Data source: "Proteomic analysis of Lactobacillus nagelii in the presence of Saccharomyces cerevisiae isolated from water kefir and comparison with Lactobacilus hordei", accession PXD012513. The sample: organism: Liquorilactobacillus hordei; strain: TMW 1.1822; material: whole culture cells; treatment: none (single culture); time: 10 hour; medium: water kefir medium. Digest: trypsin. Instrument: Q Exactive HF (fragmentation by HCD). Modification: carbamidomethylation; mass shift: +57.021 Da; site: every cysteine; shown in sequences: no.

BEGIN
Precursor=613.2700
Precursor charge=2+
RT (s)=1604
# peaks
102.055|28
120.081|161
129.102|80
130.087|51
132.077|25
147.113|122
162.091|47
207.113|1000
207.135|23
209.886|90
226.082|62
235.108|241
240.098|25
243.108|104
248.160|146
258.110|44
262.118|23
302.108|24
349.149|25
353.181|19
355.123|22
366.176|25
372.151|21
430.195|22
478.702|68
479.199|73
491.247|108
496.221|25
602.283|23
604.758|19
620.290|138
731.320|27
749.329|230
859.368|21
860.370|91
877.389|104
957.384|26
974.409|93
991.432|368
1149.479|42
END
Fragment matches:
147.11: y1 +K
248.16: y2 +T
491.25: y4 +NE
620.29: y5 +E
749.33: y6 +E
877.39: y7 +Q
991.43: y8 +N
496.22: y8^2
235.11: b2 +SF
349.15: b3 +N
129.10: y1-H2O
130.09: y1-NH3
602.28: y5-H2O
731.32: y6-H2O
860.37: y7-NH3
430.20: y7-H2O^2
974.41: y8-NH3
207.11: a2
604.76: precursor-NH3^2
240.10: internal QE-H2O
243.11: internal NQ
258.11: internal QE
262.12: internal FN
372.15: internal NQE
102.06: imm E
120.08: imm F
Top hit: SFNQEENETK [0.99]
Molecular formula: C50H76N14O22 | Calculated monoisotopic mass: 1224.5259 Da | Neutral mass: 1224.525 Da